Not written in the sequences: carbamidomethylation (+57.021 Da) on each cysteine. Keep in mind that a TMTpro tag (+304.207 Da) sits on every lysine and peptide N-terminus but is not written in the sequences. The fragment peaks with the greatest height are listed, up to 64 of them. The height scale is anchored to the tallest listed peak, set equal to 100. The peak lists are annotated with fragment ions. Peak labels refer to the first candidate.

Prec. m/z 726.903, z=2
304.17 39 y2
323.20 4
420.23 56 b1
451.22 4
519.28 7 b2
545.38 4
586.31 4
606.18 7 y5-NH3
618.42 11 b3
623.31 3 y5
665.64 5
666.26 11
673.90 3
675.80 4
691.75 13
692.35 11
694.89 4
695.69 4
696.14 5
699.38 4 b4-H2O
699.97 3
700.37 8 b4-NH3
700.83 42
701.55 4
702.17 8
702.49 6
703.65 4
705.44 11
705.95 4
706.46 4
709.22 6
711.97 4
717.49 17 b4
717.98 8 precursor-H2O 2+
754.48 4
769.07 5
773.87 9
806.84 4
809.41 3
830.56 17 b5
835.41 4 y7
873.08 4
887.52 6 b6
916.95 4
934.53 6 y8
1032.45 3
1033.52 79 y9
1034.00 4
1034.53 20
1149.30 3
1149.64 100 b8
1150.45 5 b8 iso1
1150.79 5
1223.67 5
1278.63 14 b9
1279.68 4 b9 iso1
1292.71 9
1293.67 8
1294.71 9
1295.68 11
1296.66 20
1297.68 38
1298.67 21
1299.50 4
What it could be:
* DVVVLGFDER (prob. 0.99)
Mods: only the fixed ones
Chemical formula: C59[13C]7H106N14[15N]2O20
Theoretical neutral mass: 1451.7945 Da
Explained intensity: 52%
Protein's organism: Streptomyces formicae
Order not shown by the fragments: F7-D8

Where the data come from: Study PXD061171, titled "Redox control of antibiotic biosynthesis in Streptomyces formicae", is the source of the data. The material is from Streptomyces formicae. The sample: material: whole-cell biomass; medium: SFM agar; time: 5 days growth. The digesting enzyme was trypsin. Mass spectrometer: Orbitrap Eclipse. Fragmentation method: CID. Low-resolution MS/MS; allow 0.5 m/z on fragment masses.